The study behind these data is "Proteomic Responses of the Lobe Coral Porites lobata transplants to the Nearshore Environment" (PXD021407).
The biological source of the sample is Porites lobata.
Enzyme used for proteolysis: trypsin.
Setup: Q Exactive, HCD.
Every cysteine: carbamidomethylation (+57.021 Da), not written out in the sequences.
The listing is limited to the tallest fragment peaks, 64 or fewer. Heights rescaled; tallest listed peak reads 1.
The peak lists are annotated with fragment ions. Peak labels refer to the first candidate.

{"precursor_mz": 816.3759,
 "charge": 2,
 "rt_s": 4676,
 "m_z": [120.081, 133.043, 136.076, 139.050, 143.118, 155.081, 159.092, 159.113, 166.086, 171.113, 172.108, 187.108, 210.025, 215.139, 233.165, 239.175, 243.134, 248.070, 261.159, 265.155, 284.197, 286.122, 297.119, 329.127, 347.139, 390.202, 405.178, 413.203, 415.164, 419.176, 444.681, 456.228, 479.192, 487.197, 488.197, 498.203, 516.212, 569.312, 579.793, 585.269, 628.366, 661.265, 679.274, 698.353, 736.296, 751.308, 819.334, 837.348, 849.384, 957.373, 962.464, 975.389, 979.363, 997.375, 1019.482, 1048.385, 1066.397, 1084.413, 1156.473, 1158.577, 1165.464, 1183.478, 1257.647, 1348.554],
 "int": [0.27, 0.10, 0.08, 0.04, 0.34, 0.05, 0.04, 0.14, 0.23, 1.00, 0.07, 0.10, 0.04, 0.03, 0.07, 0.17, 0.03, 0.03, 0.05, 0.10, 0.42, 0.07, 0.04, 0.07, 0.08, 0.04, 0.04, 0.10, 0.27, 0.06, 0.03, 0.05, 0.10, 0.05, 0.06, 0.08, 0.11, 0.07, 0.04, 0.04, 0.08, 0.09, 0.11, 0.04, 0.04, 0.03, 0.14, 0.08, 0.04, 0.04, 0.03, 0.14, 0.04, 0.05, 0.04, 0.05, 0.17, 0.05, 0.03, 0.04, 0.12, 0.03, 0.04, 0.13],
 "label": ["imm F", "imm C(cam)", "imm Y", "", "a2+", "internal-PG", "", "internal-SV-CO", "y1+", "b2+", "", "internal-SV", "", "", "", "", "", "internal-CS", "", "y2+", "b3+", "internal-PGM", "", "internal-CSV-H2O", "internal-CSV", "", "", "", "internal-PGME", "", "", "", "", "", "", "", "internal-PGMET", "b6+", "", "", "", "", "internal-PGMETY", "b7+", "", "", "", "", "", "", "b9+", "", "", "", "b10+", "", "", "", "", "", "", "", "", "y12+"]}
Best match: AVIPGMETYGTCSVF
Estimated probability: 0.99
Monoisotopic mass: 1630.7371 Da; Intensity explained: 60%; Backbone bonds with an ion: 8 of 14; Protein: Uncharacterized protein (PLOB_00033580, A0ABN8NZN7); Protein positions: 148-162; Protein's organism: Porites lobata; Termini: one end was not made by the enzyme; Stretches of unproven order: A1-V2, P4-M6, T8-Y9, T11-S13